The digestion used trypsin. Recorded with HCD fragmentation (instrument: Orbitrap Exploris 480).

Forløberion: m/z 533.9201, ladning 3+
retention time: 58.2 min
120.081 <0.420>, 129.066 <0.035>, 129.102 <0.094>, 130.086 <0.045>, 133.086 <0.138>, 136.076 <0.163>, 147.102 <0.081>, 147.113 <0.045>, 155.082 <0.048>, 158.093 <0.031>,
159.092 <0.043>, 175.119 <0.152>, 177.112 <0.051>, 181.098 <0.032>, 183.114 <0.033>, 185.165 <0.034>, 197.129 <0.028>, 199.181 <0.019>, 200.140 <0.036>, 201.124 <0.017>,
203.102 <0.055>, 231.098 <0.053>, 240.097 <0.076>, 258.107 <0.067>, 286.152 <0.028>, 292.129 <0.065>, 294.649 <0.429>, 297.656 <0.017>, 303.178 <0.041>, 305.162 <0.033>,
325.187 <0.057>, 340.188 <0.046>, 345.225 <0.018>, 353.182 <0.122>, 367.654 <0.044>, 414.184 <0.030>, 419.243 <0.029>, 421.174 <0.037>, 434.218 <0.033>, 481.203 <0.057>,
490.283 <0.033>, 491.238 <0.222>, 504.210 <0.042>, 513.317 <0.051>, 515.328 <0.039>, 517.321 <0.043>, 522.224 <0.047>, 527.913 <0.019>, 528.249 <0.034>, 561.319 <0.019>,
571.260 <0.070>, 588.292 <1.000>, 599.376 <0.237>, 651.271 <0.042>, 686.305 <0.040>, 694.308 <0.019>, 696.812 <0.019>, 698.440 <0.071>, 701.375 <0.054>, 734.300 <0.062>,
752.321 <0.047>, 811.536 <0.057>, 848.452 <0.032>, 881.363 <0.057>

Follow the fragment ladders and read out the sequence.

The precursor appears at m/z 533.9201 with charge 3+; its neutral mass is 1598.738 Da.

Series: y; read from: C-terminus; start: water plus a proton (19.018):
y1 175.119: +156.101 = R
y2 303.178: +128.059 = Q
y3 434.218: +131.040 = M
y4 491.238: +57.020 = G
y5 588.292: +97.054 = P
y6 701.375: +113.083 = L/I
y7 848.452: +147.077 = F
From the final y ion to the full peptide (MH+): 751.29 = a gap, left open

b ladder, read from the N-terminal end, beginning with a proton (1.007):
b2 231.098: +230.091 = maybe E + T, or M + V; order not shown
b4 522.224: +291.126 = maybe Q + Y; order not shown
b5 651.271: +129.047 = E
b6 752.321: +101.050 = T

These singly charged ions give only part of the sequence: {230.091}{291.126}ETFLPGMQR. Each L may be isoleucine.

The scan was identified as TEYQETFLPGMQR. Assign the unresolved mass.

TE accounts for the 230.091 gap (calc. 230.090).
YQ accounts for the 291.126 gap (calc. 291.122).
Peptide mass: 1598.740 Da (calculated).

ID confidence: firm
Explained peaks: 120.08 -> immonium F | 136.08 -> immonium Y | 155.08 -> int. PG | 158.09 -> y1-NH3 | 175.12 -> y1 | 203.10 -> a2 | 231.10 -> b2 | 240.10 -> int. QE-H2O | 258.11 -> int. QE | 286.15 -> y2-NH3 | 292.13 -> int. YQ | 294.65 -> y5^2 | 303.18 -> y2 | 414.18 -> int. PGMQ | 421.17 -> int. EYQ | 434.22 -> y3 | 491.24 -> y4 | 504.21 -> b4-H2O | 522.22 -> b4 | 527.91 -> parent-H2O^3 | 528.25 -> parent-NH3^3 | 571.26 -> y5-NH3 | 588.29 -> y5 | 651.27 -> b5 | 701.38 -> y6 | 734.30 -> b6-H2O | 752.32 -> b6 | 848.45 -> y7 | 881.36 -> b7-H2O